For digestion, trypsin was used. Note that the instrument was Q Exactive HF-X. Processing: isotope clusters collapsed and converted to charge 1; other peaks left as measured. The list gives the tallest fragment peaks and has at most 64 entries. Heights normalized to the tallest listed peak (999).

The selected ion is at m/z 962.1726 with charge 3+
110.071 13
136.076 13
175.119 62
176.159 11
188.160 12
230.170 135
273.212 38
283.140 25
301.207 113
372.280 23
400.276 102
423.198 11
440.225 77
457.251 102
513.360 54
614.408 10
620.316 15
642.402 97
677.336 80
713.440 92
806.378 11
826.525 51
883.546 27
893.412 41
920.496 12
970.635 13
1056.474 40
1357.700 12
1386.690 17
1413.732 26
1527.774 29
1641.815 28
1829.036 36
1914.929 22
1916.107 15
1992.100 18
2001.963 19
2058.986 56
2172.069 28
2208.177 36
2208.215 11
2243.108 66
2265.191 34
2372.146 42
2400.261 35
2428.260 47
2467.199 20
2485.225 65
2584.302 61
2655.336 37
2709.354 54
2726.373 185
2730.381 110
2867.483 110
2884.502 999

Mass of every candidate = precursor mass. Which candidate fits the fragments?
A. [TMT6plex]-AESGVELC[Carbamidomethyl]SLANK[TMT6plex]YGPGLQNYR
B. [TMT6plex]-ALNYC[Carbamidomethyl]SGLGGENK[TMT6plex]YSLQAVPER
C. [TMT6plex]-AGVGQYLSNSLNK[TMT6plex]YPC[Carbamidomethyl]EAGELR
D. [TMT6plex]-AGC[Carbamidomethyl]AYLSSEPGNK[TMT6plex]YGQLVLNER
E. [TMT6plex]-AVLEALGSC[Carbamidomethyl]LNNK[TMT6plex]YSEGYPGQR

The peptide is [TMT6plex]-AVLEALGSC[Carbamidomethyl]LNNK[TMT6plex]YSEGYPGQR (E). The counts of b and y ions that match are 3 for A, 3 for B, 5 for C, 3 for D and 30 for E.

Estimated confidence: high
Fragment matches: 2884.502: precursor | 230.170: tag ion | 301.207: b1 | 400.276: b2 | 457.251: y4 | 642.402: b4 | 713.440: b5 | 677.336: y6 | 440.225: y4-17 | 2243.108: y18 | 2485.225: y20 | 175.119: y1 | 2584.302: y21 | 2058.986: y16 | 513.360: b3 | 826.525: b6 | 2428.260: b18 | 2372.146: y19 | 893.412: y8 | 1056.474: y9 | 273.212: a1 | 2208.177: b16 | 1829.036: b13 | 2400.261: a18 | 2265.191: b17 | 1527.774: y11 | 1641.815: y12 | 2172.069: y17 | 883.546: b7 | 1413.732: y10 | 283.140: internal-PGQ | 372.280: a2 | 1914.929: y14 | 2001.963: y15 | 1992.100: b14 | 620.316: y5 | 136.076: immonium Y | 806.378: y7 | 614.408: a4